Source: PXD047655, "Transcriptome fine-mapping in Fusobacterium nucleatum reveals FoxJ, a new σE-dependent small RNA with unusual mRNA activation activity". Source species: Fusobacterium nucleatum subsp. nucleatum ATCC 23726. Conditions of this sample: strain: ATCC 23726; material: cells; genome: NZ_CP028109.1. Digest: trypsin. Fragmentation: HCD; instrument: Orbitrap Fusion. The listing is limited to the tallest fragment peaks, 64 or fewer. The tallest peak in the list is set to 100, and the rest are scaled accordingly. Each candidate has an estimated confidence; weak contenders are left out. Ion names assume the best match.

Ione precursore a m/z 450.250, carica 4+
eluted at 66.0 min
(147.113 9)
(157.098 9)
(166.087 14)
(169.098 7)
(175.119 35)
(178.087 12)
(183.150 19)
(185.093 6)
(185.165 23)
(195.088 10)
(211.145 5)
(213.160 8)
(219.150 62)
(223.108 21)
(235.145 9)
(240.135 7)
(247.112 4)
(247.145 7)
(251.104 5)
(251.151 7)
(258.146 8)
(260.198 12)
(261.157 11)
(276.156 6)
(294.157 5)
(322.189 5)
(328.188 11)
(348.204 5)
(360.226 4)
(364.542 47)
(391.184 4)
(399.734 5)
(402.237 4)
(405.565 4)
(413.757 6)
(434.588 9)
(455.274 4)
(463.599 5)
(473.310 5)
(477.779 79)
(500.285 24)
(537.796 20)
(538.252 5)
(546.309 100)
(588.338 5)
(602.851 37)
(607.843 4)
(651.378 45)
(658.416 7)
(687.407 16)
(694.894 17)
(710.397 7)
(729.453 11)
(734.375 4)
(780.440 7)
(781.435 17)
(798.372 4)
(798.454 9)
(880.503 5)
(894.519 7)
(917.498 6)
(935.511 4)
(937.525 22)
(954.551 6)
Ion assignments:
| m/z | ion |
|---|---|
| 175.119 | y1 |
| 500.285 | y4 |
| 798.454 | y7 |
| 399.734 | y7^2 |
| 954.551 | y9 |
| 477.779 | y9^2 |
| 546.309 | y10^2 |
| 364.542 | y10^3 |
| 602.851 | y11^2 |
| 402.237 | y11^3 |
| 651.378 | y12^2 |
| 434.588 | y12^3 |
| 694.894 | y13^2 |
| 463.599 | y13^3 |
| 247.145 | b2 |
| 710.397 | y6-17 |
| 781.435 | y7-17 |
| 880.503 | y8-17 |
| 937.525 | y9-17 |
| 537.796 | y10-17^2 |
| 219.150 | a2 |
| 157.098 | internal-GV |
| 183.150 | internal-PL-28 |
| 185.093 | internal-SP |
| 195.088 | internal-HG |
| 211.145 | internal-PL |
| 223.108 | internal-YS-28 |
| 251.104 | internal-YS |
| 251.151 | internal-LH |
| 294.157 | internal-HGV |
| 348.204 | internal-PLH |
Candidates, best first: {"FVYSPLHGVAARPVER": 0.99}
Modified residues: none; Chemical formula: C83H128N24O21; Explained intensity: 72%; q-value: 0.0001; From protein: Phosphoglucomutase/phosphomannomutase, alpha/beta/alpha domain II (pgm, D5RAG9); Organism: Fusobacterium nucleatum